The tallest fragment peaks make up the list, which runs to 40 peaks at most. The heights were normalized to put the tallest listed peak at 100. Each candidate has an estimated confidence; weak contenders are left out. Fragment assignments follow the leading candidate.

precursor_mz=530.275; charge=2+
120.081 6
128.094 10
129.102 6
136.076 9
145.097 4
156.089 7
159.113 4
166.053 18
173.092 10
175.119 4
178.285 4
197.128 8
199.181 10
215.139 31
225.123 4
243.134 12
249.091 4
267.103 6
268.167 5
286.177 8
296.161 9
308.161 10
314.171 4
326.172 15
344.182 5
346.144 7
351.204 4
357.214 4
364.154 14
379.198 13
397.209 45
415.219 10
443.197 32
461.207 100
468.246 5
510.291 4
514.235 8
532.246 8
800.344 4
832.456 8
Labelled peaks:
* 145.097 = TA-CO internal
* 166.053 = y1
* 173.092 = TA internal
* 215.139 = a2
* 225.123 = b2-H2O
* 243.134 = b2
* 249.091 = y2-H2O
* 267.103 = y2
* 268.167 = ITA-H2O internal
* 286.177 = ITA internal
* 296.161 = PPT internal
* 326.172 = b3-H2O
* 344.182 = b3
* 346.144 = y3-H2O
* 357.214 = TALA internal
* 364.154 = y3
* 397.209 = b4-H2O
* 415.219 = b4
* 443.197 = y4-H2O
* 461.207 = y4
* 468.246 = y5-CH4SO
* 510.291 = b5-H2O
* 514.235 = y5-H2O
* 532.246 = y5
Peptide matches:
- EITALAPPTM[+15.9949] [99%]
Formula: C46H78N10O16S
Theoretical neutral mass: 1058.5318 Da
Matched intensity: 77%
Bond coverage: 8 of 9
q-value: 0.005
Termini: one end was not made by the enzyme
Order not fixed by the main ion series: E1-I2

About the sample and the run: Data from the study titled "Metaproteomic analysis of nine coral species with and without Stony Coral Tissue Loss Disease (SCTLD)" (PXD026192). The sample: organism: Pseudodiploria strigosa; material: coral nubbin (tissue with skeleton). Proteins were subjected to digestion with trypsin. Spectra were acquired on Orbitrap Fusion Lumos.